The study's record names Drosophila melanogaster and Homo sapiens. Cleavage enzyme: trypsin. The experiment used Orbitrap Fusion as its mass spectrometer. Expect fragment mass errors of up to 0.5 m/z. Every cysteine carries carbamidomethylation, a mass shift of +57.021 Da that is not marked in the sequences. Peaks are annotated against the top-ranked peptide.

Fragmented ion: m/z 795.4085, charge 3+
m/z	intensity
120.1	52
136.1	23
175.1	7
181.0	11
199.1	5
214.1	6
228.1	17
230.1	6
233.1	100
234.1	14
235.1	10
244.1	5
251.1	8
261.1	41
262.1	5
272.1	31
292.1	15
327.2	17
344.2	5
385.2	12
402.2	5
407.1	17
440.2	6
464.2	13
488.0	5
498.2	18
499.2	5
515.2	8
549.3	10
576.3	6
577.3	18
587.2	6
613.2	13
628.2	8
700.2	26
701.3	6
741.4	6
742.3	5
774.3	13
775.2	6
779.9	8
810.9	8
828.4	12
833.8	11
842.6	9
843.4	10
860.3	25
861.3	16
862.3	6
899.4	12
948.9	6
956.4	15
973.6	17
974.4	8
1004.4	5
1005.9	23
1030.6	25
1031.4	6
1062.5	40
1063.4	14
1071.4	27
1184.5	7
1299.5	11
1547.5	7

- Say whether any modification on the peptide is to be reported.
  Modified: yes (oxidation on M12).

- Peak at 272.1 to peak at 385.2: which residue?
  Delta = 113.1; match: leucine or isoleucine (L/I) (residue mass 113.1).

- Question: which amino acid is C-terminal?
  Arginine [R].

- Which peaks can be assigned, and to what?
  immonium F: 120.1
y1: 175.1
a2: 233.1
b2: 261.1
y2: 272.1
y3: 385.2
b4: 488.0
y4: 498.2
y4 isotope: 499.2
b5: 587.2
y5: 613.2
y6 or b6: 700.2
y13++: 774.3
b14-H2O++ or y14-H2O++: 833.8
y14++ or b14++: 842.6
y7: 860.3
y7 isotope: 861.3
y15++: 899.4
y16++: 948.9
y8-NH3: 956.4
y8: 973.6
y8 isotope: 974.4
y17++: 1005.9
y18++: 1062.5
y13: 1547.5

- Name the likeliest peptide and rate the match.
  FIINVIHPTNDM(+15.99)LCSDIIPR (prob. 99%)